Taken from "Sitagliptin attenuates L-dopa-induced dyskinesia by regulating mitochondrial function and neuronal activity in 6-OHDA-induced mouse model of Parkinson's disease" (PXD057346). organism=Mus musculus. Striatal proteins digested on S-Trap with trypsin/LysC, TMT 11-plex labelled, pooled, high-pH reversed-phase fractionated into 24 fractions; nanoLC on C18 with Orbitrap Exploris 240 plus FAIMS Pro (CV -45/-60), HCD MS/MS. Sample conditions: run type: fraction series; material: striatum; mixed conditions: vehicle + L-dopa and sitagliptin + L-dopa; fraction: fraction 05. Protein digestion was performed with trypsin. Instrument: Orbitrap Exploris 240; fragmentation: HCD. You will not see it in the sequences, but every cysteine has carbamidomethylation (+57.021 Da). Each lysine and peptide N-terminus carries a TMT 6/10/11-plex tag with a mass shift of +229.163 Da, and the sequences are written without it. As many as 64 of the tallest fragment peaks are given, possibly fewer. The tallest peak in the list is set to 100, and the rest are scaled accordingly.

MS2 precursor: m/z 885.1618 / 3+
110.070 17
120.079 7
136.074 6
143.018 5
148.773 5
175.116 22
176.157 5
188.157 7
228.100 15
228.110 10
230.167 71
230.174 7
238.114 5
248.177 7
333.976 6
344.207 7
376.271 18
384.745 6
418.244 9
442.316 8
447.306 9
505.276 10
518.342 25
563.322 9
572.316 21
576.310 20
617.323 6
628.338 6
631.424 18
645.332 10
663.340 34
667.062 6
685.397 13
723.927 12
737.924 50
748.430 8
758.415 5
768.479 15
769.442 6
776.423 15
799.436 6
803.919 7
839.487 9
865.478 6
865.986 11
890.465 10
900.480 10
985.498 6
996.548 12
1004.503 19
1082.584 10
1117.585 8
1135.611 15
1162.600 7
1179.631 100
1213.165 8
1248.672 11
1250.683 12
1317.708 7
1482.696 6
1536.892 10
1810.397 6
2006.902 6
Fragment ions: {"immonium F": 120.079, "immonium Y": 136.074, "y1": 175.116, "cleaved tag": 230.167, "b2": 418.244, "b3": 505.276, "y4": 563.322, "b4": 576.310, "internal PGTVYV": 617.323, "b5-H2O": 645.332, "b5": 663.340, "b10^2+": 737.924, "a6": 748.430, "b6-H2O": 758.415, "b6": 776.423, "b13^2+": 865.478, "b13^2+ 13C": 865.986, "b7": 890.465, "b15^2+": 996.548, "b8": 1004.503, "y9": 1082.584, "b9": 1117.585, "y10-NH3": 1162.600, "y10": 1179.631, "y11": 1536.892}
Match: STSASINNLKPGTVYVFQIR
Match confidence: 99%
Calculated mass: 2652.5005 Da
Bonds covered: 14 of 19
Neutral mass: 2652.464 Da